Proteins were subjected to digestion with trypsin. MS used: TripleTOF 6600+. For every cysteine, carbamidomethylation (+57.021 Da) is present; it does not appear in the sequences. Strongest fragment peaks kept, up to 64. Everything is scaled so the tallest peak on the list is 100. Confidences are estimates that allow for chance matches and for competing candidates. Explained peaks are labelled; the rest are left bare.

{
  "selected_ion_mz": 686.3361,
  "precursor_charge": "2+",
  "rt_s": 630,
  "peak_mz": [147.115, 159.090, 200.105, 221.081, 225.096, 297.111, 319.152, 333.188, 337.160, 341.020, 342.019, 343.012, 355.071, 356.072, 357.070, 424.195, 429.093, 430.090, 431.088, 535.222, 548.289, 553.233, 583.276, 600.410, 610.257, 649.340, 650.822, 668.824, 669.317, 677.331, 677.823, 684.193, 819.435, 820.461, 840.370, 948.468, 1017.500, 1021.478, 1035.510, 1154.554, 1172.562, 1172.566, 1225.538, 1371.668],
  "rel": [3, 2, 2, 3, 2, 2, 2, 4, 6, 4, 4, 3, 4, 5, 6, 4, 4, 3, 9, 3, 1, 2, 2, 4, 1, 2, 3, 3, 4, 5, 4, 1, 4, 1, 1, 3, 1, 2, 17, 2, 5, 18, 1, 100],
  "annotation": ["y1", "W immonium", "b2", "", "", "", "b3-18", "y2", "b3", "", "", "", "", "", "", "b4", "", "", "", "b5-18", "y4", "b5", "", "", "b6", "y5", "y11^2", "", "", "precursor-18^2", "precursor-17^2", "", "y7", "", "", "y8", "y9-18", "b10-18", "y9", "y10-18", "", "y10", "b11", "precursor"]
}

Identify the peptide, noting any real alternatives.
AQHSEGITNTWK (almost certain)

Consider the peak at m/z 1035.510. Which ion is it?
The ion y9 accounts for m/z 1035.510: the last 9 residues (SEGITNTWK), charge 1+.

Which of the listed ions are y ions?
y1, y2, y4, y5, y7, y8, y9, y10 and y11.

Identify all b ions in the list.
b2, b3, b4, b5, b6 and b11.